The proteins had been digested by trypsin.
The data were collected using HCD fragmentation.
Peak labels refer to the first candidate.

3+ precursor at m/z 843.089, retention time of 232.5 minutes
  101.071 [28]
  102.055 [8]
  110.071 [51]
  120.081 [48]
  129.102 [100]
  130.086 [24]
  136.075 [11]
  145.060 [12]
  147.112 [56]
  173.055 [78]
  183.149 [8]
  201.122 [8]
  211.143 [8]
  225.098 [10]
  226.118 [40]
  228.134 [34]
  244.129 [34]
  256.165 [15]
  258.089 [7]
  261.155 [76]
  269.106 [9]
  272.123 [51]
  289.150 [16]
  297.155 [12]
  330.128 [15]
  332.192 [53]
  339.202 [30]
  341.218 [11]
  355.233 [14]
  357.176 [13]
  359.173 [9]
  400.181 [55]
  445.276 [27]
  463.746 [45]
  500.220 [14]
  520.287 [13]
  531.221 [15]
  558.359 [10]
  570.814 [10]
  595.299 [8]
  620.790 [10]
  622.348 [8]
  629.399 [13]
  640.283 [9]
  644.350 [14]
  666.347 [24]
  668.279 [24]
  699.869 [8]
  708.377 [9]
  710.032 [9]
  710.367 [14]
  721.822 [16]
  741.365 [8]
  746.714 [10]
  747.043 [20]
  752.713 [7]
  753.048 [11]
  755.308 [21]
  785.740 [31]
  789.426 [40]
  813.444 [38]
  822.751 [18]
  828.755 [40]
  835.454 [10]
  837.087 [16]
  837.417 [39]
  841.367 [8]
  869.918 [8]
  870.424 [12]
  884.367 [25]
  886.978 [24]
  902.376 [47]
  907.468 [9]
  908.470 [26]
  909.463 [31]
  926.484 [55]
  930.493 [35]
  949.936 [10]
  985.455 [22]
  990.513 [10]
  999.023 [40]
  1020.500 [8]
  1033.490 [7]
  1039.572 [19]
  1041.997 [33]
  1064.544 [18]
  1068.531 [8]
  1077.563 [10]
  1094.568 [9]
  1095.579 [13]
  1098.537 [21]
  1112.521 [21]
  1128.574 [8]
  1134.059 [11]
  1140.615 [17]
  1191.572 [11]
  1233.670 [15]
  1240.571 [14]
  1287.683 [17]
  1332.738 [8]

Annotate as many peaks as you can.
ion	m/z
Q immonium	101.071
E immonium	102.055
H immonium	110.071
F immonium	120.081
y1-H2O	129.102
y1-NH3	130.086
a1	145.060
y1	147.112
b1	173.055
PL-CO internal	183.149
PL internal	211.143
HS internal	225.098
VQ internal	228.134
a2	244.129
y2	261.155
MH internal	269.106
b2	272.123
y3	332.192
PLQ internal	339.202
VQM internal	359.173
b3	400.181
y4	445.276
y8(2+)	463.746
b8(2+)	500.220
y9(2+)	520.287
b4	531.221
y5	558.359
y10(2+)	570.814
b10(2+)	620.790
y6	629.399
a5	640.283
y11(2+)	644.350
b5	668.279
y12(2+)	708.377
y18(3+)	710.032
y18(3+) 13C	710.367
y19(3+)	752.713
y19(3+) 13C	753.048
b6	755.308
y20(3+)	785.740
y7	789.426
y14(2+)	813.444
precursor-H2O(3+)	837.087
precursor-NH3(3+)	837.417
b14(2+)	869.918
b14(2+) 13C	870.424
b7-H2O	884.367
y15(2+)	886.978
b7	902.376
y8-NH3	909.463
y8	926.484
y16(2+)	930.493
b15(2+)	949.936
b16(2+)	985.455
y17-NH3(2+)	990.513
y17(2+)	999.023
b17-NH3(2+)	1033.490
y9	1039.572
b17(2+)	1041.997
y18(2+)	1064.544
b18(2+)	1098.537
b9	1112.521
y19(2+)	1128.574
b19(2+)	1134.059
y10	1140.615
b10	1240.571
y11	1287.683

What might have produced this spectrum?
(carb)-EVQMHSFPLQFTLHC(cam)ALLANK (near certain, 99%)